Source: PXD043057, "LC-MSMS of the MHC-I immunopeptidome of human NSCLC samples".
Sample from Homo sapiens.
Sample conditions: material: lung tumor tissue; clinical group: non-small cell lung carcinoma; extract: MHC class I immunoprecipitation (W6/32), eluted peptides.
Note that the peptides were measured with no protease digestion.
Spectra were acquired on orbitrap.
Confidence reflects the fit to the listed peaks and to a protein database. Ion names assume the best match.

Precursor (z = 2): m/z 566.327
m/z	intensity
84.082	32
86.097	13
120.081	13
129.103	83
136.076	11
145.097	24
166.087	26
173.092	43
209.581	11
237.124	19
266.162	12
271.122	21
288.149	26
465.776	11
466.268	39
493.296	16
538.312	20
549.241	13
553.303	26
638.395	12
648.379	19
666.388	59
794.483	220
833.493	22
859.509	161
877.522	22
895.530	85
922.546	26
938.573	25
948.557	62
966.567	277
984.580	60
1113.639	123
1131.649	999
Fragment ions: 166.087 (y1+ +F); 237.124 (y2+ +A); 466.268 (y4+ +KT); 288.149 (b2+ +MR); 553.303 (b4+ +HK); 666.388 (b5+ +L); 794.483 (b6+ +K); 895.530 (b7+ +T); 966.567 (b8+ +A); 271.122 (b2-NH3+); 648.379 (b5-H2O+); 877.522 (b7-H2O+); 948.557 (b8-H2O+); 638.395 (a5+); 938.573 (a8+); 1131.649 (precursor+); 84.082 (Imm-K-NH3); 86.097 (Imm-L/I); 120.081 (Imm-F)
Candidate: MRHKLKTAF (firm)
Modifications: none; Chemical formula: C51H86N16O11S; Calculated monoisotopic mass: 1130.6383 Da; Intensity explained: 76%; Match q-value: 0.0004; Protein match: FACT complex subunit SPT16 (SUPT16H, Q9Y5B9); Protein's organism: Homo sapiens; Measured neutral mass: 1130.639 Da